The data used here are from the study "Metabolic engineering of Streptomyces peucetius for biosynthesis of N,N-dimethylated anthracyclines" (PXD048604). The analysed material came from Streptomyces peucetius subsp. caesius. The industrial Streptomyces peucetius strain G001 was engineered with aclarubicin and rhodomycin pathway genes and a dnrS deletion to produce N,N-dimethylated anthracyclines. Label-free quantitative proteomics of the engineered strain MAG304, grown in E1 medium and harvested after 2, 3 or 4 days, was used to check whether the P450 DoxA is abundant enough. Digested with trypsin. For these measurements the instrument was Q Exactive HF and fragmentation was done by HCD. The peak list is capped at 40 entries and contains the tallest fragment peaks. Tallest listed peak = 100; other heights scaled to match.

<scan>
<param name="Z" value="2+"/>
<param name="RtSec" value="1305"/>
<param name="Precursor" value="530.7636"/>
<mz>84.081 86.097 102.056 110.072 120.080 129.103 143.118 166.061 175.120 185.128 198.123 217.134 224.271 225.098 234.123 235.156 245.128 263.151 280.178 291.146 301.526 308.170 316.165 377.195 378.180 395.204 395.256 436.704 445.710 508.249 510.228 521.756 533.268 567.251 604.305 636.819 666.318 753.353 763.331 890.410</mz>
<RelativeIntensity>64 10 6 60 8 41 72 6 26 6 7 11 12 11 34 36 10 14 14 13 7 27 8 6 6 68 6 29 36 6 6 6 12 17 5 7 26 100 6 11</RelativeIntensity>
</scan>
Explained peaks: {"y(1) +R": 175.120, "y(4) +DYG": 510.228, "y(5) +G": 567.251, "y(7) +SV": 753.353, "y(8) +H": 890.410, "y(8)^2+": 445.710, "b(2) +(cam)-LH": 308.170, "b(3) +S": 395.204, "b(6) +VGD": 666.318, "y(3)-NH3": 378.180, "y(8)-H2O^2+": 436.704, "b(3)-H2O": 377.195, "a(1)": 143.118, "a(2)": 280.178, "parent-H2O^2+": 521.756, "internal HS": 225.098, "imm L/I": 86.097, "imm H": 110.072}
Match: (cam)-LHSVGDYGR
Assignment confidence: moderate